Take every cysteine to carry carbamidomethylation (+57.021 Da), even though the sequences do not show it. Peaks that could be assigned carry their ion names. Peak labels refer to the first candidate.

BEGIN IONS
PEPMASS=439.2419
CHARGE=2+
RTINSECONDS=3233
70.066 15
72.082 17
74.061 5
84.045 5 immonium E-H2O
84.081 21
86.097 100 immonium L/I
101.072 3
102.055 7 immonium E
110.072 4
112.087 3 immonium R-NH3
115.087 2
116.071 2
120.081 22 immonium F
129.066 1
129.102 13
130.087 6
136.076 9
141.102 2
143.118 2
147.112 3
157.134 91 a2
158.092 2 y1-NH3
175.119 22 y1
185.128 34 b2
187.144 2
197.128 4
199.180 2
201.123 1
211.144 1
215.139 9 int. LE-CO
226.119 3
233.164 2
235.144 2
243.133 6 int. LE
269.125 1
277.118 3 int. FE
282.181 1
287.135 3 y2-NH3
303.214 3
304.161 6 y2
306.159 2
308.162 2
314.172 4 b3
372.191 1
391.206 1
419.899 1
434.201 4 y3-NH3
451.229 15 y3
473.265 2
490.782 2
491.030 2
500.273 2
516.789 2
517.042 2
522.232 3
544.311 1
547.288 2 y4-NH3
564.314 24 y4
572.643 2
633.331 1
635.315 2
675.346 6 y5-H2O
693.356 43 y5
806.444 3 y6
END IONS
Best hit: ALELFER - 0.99
PTMs: none
Error: -1.4 ppm
Explained intensity: 72%
Source protein: Membrane protein (MXAN_0775, Q1DE82)
Protein positions: 82-88
Taxon: Myxococcus xanthus
Precursor neutral mass: 876.469 Da
Stretches of unproven order: none

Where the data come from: Species: Myxococcus xanthus DK 1622. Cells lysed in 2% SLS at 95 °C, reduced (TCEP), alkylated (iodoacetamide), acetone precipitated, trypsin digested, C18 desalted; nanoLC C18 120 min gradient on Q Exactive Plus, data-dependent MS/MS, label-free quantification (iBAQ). Conditions of this sample: strain: DK1622 derivative. Protein digestion was performed with trypsin.